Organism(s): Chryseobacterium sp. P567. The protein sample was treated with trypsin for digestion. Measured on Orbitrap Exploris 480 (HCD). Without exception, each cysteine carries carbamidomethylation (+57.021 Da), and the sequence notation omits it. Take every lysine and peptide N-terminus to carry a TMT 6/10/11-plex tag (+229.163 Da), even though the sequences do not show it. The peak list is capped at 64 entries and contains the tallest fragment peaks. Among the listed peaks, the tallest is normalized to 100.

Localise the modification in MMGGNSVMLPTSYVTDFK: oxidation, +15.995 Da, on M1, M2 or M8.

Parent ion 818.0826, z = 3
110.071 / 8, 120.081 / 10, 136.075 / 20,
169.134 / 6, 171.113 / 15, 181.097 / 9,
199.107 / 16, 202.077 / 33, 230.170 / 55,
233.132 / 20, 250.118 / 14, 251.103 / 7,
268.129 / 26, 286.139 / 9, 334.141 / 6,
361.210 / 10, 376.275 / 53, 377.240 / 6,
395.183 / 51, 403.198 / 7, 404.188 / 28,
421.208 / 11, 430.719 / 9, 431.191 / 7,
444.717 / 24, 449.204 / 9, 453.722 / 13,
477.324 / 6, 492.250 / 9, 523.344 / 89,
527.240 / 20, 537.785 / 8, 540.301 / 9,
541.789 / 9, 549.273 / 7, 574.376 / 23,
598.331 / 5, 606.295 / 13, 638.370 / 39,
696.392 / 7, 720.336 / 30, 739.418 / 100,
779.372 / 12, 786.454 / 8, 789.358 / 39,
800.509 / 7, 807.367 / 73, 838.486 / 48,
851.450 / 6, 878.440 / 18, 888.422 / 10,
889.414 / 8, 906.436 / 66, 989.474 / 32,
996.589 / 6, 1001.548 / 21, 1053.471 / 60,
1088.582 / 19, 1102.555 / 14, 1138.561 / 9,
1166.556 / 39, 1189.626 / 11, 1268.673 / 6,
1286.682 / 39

A fit to b5 at 720.336, b6 at 807.367 and b7 at 906.436 is obtained with M8 and not with M2. The assignment to M8 agrees with b5 at 720.336, b6 at 807.367 and b7 at 906.436, while the assignment to M1 does not. Result: site M8, MMGGNSVM[Oxidation]LPTSYVTDFK.

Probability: 99%
Interpreted peaks:
y1	376.275
y2	523.344
y3	638.370
y4	739.418
y5	838.486
y6	1001.548
y7	1088.582
y8	1189.626
y9	1286.682
b1	361.210
b2	492.250
b3	549.273
b4	606.295
b5	720.336
b6	807.367
b7	906.436
b8	1053.471
b9	1166.556
y9-H2O	1268.673
b6-H2O	789.358
b7-H2O	888.422
b7-NH3	889.414
b8-CH4SO	989.474
b9-CH4SO	1102.555
a6	779.372
a7	878.440
a9	1138.561
internal PT-CO	171.113
internal PT-H2O	181.097
internal PT	199.107
internal SY	251.103
internal PTS-H2O	268.129
internal PTS	286.139
internal SVM[Oxidation]	334.141
internal PTSY	449.204
Imm-F	120.081
Imm-Y	136.075
tag ion	230.170